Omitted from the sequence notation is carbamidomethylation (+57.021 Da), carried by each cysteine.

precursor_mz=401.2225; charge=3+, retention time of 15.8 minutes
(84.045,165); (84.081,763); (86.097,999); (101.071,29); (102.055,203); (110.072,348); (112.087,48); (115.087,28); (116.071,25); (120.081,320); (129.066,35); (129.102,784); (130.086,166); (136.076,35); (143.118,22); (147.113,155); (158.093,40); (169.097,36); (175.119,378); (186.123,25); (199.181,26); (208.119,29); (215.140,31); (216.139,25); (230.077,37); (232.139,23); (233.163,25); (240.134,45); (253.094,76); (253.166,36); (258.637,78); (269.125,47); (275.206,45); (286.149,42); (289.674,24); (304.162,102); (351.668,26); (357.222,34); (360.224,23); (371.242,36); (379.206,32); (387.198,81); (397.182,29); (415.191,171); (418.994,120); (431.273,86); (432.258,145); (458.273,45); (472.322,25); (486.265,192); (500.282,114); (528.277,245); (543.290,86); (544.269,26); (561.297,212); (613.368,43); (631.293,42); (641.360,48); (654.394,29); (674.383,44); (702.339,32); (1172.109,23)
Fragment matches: 86.097 L/I immonium, 84.081 K-NH3 immonium, 175.119 y1, 528.277 b4, 561.297 y4, 102.055 a1, 415.191 b3, 84.045 E-H2O immonium, 432.258 y3, 500.282 a4, 304.162 y2, 543.290 y4-H2O, 387.198 a3, 641.360 b5, 112.087 R-NH3 immonium, 269.125 b2-NH3, 674.383 y5, 613.368 a5, 286.149 b2, 158.093 y1-NH3, 208.119 y3-NH3²⁺, 397.182 b3-H2O, 544.269 y4-NH3
Ranked matches:
#1 ERELLEKER | 99%
Modifications: none | Molecular formula: C50H88N16O18 | Share of listed intensity explained: 56% | Cleavages seen: 7 of 8 | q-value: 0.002 | Protein match: Uncharacterized protein (DPMN_025240, A0A9D4RBN7) | Species: Dreissena polymorpha | Neutral mass: 1200.646 Da

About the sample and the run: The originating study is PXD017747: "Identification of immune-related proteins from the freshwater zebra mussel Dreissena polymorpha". Sample species: Dreissena polymorpha. Digestion enzyme: trypsin. The experiment used Q Exactive HF as its mass spectrometer.